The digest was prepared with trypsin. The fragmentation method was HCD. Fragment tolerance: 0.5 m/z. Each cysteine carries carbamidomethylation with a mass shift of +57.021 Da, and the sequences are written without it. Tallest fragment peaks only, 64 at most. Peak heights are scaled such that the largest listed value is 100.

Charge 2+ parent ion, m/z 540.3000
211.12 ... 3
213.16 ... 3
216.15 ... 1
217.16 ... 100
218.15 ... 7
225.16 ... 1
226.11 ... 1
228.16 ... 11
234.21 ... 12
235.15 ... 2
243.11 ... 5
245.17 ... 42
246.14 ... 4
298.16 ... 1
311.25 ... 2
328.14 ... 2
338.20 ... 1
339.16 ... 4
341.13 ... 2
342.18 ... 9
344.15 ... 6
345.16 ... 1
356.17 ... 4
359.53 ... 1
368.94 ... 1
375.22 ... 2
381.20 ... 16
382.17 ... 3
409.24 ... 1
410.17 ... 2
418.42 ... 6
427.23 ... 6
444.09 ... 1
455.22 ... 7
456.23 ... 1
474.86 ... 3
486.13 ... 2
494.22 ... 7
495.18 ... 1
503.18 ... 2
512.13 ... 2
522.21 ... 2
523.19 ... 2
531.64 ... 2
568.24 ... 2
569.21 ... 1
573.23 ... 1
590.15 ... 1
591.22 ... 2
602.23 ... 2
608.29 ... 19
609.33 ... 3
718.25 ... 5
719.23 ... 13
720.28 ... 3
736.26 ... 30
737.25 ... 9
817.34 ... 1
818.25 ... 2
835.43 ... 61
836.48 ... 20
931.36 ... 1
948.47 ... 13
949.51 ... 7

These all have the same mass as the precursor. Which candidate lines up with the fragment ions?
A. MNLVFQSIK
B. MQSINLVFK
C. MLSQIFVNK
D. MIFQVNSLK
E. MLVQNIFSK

Answer: E, MLVQNIFSK.

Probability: 99%
Labelled peaks: {"a2": 217.16, "y2": 234.21, "b2": 245.17, "b3": 344.15, "y3": 381.20, "y3 iso1": 382.17, "y7++": 418.42, "b4-NH3": 455.22, "b4-NH3 iso1": 456.23, "y8++": 474.86, "y4": 494.22, "y4 iso1": 495.18, "y5-NH3": 591.22, "y5": 608.29, "y5 iso1": 609.33, "y6-NH3": 719.23, "y6-NH3 iso1": 720.28, "y6": 736.26, "y6 iso1": 737.25, "y7": 835.43, "y7 iso1": 836.48, "y8": 948.47, "y8 iso1": 949.51}